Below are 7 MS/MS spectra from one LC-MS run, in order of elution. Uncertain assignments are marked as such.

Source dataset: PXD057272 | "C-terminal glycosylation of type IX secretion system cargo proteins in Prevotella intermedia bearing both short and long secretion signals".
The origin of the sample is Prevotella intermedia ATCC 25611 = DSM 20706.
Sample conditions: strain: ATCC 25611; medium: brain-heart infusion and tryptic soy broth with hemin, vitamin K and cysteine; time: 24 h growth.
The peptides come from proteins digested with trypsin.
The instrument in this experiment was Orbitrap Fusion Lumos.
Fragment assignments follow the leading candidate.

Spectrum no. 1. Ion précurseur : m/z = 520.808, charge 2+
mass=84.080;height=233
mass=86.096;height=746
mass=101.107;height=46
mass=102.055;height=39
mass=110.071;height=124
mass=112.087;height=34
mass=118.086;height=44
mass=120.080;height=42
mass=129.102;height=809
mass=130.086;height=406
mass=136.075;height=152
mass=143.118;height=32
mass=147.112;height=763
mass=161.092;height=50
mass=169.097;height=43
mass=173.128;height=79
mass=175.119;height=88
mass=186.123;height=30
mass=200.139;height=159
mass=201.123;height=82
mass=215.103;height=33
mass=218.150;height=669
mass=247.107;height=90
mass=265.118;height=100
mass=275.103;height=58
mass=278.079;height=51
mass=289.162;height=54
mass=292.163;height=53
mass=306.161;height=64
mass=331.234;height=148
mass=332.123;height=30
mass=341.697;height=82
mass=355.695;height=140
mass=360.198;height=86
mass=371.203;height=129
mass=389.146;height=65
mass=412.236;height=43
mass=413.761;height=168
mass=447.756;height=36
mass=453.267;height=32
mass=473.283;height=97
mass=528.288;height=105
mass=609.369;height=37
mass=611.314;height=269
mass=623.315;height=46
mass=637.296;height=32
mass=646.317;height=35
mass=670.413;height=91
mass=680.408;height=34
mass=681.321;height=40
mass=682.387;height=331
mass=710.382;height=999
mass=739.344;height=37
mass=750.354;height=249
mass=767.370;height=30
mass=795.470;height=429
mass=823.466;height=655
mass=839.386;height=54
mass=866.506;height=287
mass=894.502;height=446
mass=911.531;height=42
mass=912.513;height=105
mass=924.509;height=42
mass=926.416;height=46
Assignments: 147.112 -> y1, 218.150 -> y2, 331.234 -> y3, 670.413 -> y6, 413.761 -> y7++, 215.103 -> b2, 371.203 -> b3, 710.382 -> b6, 355.695 -> b6++, 823.466 -> b7, 412.236 -> b7++, 894.502 -> b8, 447.756 -> b8++, 129.102 -> y1-H2O, 130.086 -> y1-NH3, 200.139 -> y2-H2O, 201.123 -> y2-NH3, 924.509 -> y8-NH3, 682.387 -> a6, 795.470 -> a7, 866.506 -> a8, 453.267 -> int(PELI), 84.080 -> imm(K-NH3), 86.096 -> imm(L/I), 101.107 -> imm(K), 102.055 -> imm(E), 112.087 -> imm(R-NH3)
Proposed sequence: VDRPELIAK
Confidence in the match: 0.99
Alternative assignments: none close
Theoretical neutral mass: 1039.6026 Da; Measured neutral mass: 1039.601 Da

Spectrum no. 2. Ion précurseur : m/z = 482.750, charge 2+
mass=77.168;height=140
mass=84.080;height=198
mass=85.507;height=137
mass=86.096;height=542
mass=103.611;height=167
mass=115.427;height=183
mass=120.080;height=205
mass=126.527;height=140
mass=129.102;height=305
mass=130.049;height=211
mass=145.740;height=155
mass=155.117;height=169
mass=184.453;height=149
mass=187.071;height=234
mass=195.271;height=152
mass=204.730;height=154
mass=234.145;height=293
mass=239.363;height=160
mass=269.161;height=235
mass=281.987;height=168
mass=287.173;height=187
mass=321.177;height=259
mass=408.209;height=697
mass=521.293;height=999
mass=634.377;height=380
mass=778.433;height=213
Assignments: 234.145 -> y2, 321.177 -> y3, 408.209 -> y4, 521.293 -> y5, 634.377 -> y6, 778.433 -> y8, 187.071 -> b2, 129.102 -> y1-H2O, 84.080 -> imm(K-NH3), 86.096 -> imm(L/I)
Proposed sequence: EGGSIISSSK
Confidence in the match: 0.99
Alternative assignments: none close
Theoretical neutral mass: 963.4873 Da; Measured neutral mass: 963.485 Da

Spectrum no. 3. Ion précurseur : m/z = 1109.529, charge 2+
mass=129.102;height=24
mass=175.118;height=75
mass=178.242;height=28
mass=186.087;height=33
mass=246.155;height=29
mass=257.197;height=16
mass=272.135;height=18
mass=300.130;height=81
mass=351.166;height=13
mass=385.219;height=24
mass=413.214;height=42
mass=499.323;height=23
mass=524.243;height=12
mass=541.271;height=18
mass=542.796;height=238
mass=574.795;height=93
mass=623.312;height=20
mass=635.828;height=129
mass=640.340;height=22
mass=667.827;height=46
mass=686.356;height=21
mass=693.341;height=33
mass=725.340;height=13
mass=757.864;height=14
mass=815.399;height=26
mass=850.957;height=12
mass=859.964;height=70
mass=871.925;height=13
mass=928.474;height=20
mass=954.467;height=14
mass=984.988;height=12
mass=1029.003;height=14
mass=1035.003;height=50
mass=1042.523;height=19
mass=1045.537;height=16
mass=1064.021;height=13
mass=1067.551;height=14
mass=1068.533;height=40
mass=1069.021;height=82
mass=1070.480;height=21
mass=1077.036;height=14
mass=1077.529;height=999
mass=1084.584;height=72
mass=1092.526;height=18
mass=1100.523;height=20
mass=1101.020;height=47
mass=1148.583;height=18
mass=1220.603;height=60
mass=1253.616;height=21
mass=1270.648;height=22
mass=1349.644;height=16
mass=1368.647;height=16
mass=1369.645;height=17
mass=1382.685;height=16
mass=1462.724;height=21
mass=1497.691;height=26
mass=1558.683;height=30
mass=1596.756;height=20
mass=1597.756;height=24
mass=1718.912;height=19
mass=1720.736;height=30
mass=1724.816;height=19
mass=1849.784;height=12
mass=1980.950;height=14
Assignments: 175.118 -> y1, 246.155 -> y2, 1148.583 -> y10, 574.795 -> y10++, 667.827 -> y12++, 725.340 -> y13++, 186.087 -> b2, 300.130 -> b3, 413.214 -> b4, 541.271 -> b5, 640.340 -> b6, 1070.480 -> b10, 686.356 -> y7-CH4SO, 815.399 -> y8-CH4SO, 1084.584 -> y10-CH4SO, 542.796 -> y10-CH4SO++, 1270.648 -> y12-CH4SO, 635.828 -> y12-CH4SO++, 693.341 -> y13-CH4SO++, 524.243 -> b5-NH3, 623.312 -> b6-NH3, 272.135 -> a3, 385.219 -> a4, 1077.529 -> p-CH4SO++, 1100.523 -> p-H2O++, 1101.020 -> p-NH3++
Proposed sequence: ANNIQVEDADIRESAAQM[Oxidation]AR
Confidence in the match: 0.99
Alternative assignments: none close
Theoretical neutral mass: 2217.0444 Da; Measured neutral mass: 2217.043 Da

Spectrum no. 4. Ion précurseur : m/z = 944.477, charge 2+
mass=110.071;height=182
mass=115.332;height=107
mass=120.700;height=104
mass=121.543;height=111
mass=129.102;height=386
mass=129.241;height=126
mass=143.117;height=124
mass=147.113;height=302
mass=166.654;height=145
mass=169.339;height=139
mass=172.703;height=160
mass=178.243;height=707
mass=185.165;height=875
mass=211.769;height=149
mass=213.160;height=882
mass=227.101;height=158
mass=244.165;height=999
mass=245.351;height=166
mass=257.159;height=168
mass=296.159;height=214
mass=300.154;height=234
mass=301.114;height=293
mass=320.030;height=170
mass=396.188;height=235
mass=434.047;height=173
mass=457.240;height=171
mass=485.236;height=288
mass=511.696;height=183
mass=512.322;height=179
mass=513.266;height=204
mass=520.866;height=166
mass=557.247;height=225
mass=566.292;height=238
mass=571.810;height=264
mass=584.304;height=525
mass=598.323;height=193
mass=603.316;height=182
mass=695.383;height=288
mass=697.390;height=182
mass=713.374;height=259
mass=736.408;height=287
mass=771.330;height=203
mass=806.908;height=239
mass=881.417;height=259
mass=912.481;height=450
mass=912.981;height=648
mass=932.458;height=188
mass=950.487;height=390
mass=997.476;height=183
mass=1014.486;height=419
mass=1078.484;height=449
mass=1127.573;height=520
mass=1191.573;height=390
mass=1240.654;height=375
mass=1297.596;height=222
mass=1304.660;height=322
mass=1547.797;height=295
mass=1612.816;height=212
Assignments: 147.113 -> y1, 244.165 -> y2, 713.374 -> y6, 1078.484 -> y9, 1191.573 -> y10, 1304.660 -> y11, 213.160 -> b2, 513.266 -> b6, 584.304 -> b7, 697.390 -> b8, 129.102 -> y1-H2O, 512.322 -> y5-CH4SO, 736.408 -> y7-CH4SO, 1014.486 -> y9-CH4SO, 1127.573 -> y10-CH4SO, 1240.654 -> y11-CH4SO, 566.292 -> b7-H2O, 185.165 -> a2, 912.481 -> p-CH4SO++, 300.154 -> int(LAD), 301.114 -> int(ADGG), 110.071 -> imm(H), 912.981 -> p-CH4SO++ 13C
Proposed sequence: VLADGGALIMM[Oxidation]SHM[Oxidation]GKPK
Confidence in the match: 0.55
Alternative assignments: VLADGGALIM[Oxidation]MSHM[Oxidation]GKPK, probability 0.35
The doubt is over which residue is modified.
Measured neutral mass: 1886.939 Da

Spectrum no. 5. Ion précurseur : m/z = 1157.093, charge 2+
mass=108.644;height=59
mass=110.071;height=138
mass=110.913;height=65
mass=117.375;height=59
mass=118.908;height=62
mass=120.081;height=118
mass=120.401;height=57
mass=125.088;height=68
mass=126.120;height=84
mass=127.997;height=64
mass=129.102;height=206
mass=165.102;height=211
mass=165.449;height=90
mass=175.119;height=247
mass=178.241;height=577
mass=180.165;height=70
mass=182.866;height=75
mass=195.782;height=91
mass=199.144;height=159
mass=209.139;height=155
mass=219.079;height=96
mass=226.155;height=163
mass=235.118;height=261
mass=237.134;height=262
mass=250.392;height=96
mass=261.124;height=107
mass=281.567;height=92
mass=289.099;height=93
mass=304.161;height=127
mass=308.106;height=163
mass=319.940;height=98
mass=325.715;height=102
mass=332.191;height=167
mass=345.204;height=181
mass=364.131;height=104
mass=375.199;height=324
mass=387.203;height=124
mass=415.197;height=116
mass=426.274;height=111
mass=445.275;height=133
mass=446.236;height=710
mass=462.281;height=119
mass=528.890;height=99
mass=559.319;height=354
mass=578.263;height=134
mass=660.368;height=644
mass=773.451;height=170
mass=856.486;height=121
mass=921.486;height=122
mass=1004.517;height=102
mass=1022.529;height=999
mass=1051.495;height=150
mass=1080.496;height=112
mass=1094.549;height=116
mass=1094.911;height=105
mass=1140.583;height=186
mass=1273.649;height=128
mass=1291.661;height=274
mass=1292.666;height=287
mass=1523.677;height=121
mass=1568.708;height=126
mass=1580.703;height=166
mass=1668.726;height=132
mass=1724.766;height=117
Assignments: 332.191 -> y4, 445.275 -> y5, 1022.529 -> y10, 1568.708 -> y16, 226.155 -> b2, 462.281 -> b4, 1291.661 -> b13, 129.102 -> y1-H2O, 345.204 -> b3-H2O, 1273.649 -> b13-H2O, 415.197 -> int(PGPY), 578.263 -> int(PGPYY), 110.071 -> imm(H), 1292.666 -> b13 13C
Proposed sequence: KPHVIAVDAGSTDPGPYYLGAGK
Confidence in the match: 0.90
Alternative assignments: none close
Theoretical neutral mass: 2312.1801 Da; Measured neutral mass: 2312.171 Da

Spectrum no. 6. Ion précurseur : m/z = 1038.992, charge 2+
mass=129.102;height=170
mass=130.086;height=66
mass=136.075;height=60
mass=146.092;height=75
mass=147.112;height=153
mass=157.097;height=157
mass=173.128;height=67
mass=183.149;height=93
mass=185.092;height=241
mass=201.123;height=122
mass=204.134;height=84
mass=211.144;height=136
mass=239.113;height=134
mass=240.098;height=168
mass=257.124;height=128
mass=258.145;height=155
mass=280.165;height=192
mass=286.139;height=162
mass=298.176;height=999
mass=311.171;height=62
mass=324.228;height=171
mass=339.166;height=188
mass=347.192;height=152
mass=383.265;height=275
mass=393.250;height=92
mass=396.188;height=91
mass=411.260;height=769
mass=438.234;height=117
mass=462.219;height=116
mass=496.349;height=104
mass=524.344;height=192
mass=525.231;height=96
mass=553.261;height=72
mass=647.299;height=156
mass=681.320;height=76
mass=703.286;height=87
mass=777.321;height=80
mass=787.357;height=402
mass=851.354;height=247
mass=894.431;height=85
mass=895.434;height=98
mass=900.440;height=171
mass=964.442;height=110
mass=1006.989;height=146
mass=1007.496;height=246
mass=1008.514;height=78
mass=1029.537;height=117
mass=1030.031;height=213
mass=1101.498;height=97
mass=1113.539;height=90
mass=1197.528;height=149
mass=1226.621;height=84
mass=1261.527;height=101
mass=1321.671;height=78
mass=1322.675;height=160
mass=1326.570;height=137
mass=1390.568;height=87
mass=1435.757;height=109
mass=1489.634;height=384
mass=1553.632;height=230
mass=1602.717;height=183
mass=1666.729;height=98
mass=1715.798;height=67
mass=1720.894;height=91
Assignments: 147.112 -> y1, 347.192 -> y3, 462.219 -> y4, 647.299 -> y6, 851.354 -> y8, 964.442 -> y9, 1101.498 -> y10, 1261.527 -> y11, 1390.568 -> y12, 1553.632 -> y13, 777.321 -> y13++, 1666.729 -> y14, 185.092 -> b2, 298.176 -> b3, 411.260 -> b4, 524.344 -> b5, 1113.539 -> b9, 1226.621 -> b10, 129.102 -> y1-H2O, 130.086 -> y1-NH3, 258.145 -> y2-H2O, 787.357 -> y8-CH4SO, 900.440 -> y9-CH4SO, 1197.528 -> y11-CH4SO, 1326.570 -> y12-CH4SO, 1489.634 -> y13-CH4SO, 1602.717 -> y14-CH4SO, 1715.798 -> y15-CH4SO, 280.165 -> b3-H2O, 393.250 -> b4-H2O, 157.097 -> a2, 383.265 -> a4, 496.349 -> a5, 1006.989 -> p-CH4SO++, 183.149 -> int(PL-CO), 211.144 -> int(PL), 324.228 -> int(PLL), 136.075 -> imm(Y), 1007.496 -> p-CH4SO++ 13C
Proposed sequence: SPLLIYEC[Carbamidomethyl]HIGM[Oxidation]GQDAEK
Confidence in the match: 0.99
Alternative assignments: none close
Theoretical neutral mass: 2075.9656 Da; Measured neutral mass: 2075.969 Da
Probably co-isolated: QQVGEVLGEKINVQDYQK/2 at m/z 1038.04, with 257.124 -> b2, 438.234 -> y3, 553.261 -> y4, 681.320 -> y5, 894.431 -> y7, 1321.671 -> y11

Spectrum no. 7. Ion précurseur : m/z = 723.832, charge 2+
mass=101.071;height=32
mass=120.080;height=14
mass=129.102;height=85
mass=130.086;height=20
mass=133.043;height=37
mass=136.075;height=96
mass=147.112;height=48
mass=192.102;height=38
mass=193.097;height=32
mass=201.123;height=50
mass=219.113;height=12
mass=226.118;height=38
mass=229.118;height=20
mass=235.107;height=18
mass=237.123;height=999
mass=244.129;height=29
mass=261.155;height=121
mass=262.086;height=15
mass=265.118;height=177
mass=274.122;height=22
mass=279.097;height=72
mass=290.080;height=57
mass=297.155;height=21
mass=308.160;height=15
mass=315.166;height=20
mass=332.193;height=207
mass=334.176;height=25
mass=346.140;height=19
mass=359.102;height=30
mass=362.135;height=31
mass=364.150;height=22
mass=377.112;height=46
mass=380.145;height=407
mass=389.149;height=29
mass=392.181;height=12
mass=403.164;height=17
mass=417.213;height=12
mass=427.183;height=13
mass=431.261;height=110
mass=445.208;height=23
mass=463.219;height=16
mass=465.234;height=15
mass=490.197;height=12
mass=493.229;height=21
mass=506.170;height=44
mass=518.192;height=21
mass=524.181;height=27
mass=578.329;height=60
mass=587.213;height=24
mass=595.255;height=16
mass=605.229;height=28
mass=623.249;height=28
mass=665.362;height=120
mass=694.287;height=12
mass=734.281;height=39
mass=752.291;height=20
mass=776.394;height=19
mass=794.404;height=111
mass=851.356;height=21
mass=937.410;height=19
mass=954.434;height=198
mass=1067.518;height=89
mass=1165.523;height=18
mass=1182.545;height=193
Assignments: 147.112 -> y1, 261.155 -> y2, 332.193 -> y3, 431.261 -> y4, 578.329 -> y5, 665.362 -> y6, 794.404 -> y7, 954.434 -> y8, 1067.518 -> y9, 1182.545 -> y10, 265.118 -> b2, 380.145 -> b3, 493.229 -> b4, 129.102 -> y1-H2O, 130.086 -> y1-NH3, 244.129 -> y2-NH3, 315.166 -> y3-NH3, 776.394 -> y7-H2O, 937.410 -> y8-NH3, 1165.523 -> y10-NH3, 362.135 -> b3-H2O, 237.123 -> a2, 465.234 -> a4, 201.123 -> int(DL-CO), 229.118 -> int(DL), 235.107 -> int(SF), 262.086 -> int(C[Carbamidomethyl]E-CO), 274.122 -> int(LC[Carbamidomethyl]), 279.097 -> int(YD), 290.080 -> int(C[Carbamidomethyl]E), 334.176 -> int(SFV), 346.140 -> int(ESF-H2O), 359.102 -> int(C[Carbamidomethyl]ES-H2O), 364.150 -> int(ESF), 377.112 -> int(C[Carbamidomethyl]ES), 389.149 -> int(DLC[Carbamidomethyl]), 392.181 -> int(YDL), 403.164 -> int(LC[Carbamidomethyl]E), 463.219 -> int(ESFV), 490.197 -> int(LC[Carbamidomethyl]ES), 518.192 -> int(DLC[Carbamidomethyl]E), 524.181 -> int(C[Carbamidomethyl]ESF), 120.080 -> imm(F), 133.043 -> imm(C(cam)), 136.075 -> imm(Y)
Proposed sequence: TYDLC[Carbamidomethyl]ESFVANK
Confidence in the match: 0.99
Alternative assignments: none close
Theoretical neutral mass: 1445.6497 Da; Measured neutral mass: 1445.649 Da